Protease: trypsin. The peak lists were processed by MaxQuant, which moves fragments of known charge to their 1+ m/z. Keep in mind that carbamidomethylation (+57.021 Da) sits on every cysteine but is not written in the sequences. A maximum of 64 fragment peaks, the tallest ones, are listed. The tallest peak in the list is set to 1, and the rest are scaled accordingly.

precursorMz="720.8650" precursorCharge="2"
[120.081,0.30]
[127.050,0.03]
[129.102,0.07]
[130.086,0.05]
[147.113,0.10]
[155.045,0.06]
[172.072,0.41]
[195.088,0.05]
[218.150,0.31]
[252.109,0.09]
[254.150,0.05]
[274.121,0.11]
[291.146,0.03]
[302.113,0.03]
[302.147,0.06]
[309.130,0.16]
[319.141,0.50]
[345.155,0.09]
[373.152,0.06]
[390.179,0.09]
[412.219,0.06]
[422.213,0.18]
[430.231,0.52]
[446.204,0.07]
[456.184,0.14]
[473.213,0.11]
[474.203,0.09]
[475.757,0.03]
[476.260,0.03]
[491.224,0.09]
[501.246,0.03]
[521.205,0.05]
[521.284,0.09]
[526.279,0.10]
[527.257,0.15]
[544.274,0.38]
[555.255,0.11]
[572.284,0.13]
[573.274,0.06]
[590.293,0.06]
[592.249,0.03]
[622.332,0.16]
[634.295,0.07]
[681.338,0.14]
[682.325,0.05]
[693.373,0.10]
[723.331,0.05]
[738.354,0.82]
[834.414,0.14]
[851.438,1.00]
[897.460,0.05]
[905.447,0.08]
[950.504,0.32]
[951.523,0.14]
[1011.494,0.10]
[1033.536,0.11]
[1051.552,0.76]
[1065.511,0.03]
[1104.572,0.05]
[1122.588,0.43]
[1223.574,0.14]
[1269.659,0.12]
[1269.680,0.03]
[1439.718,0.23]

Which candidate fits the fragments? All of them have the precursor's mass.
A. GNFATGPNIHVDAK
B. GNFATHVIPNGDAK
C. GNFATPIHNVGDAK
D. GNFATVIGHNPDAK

D - GNFATVIGHNPDAK. b and y ions matched to peaks: 13 for A, 13 for B, 13 for C and 21 for D.

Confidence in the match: confident, 99%
What each peak is:
147.113	y1
218.150	y2
430.231	y4
544.274	y5
681.338	y6
738.354	y7
851.438	y8
950.504	y9
475.757	y9++
1051.552	y10
526.279	y10++
1122.588	y11
1269.659	y12
172.072	b2
319.141	b3
390.179	b4
491.224	b5
590.293	b6
897.460	b9
1011.494	b10
1223.574	b12
129.102	y1-H2O
130.086	y1-NH3
412.219	y4-H2O
834.414	y8-NH3
1033.536	y10-H2O
1104.572	y11-H2O
155.045	b2-NH3
302.113	b3-NH3
373.152	b4-NH3
473.213	b5-H2O
474.203	b5-NH3
572.284	b6-H2O
291.146	a3
195.088	int. GH
252.109	int. HN
309.130	int. GHN
422.213	int. IGHN
120.081	imm F
476.260	y9++ isotope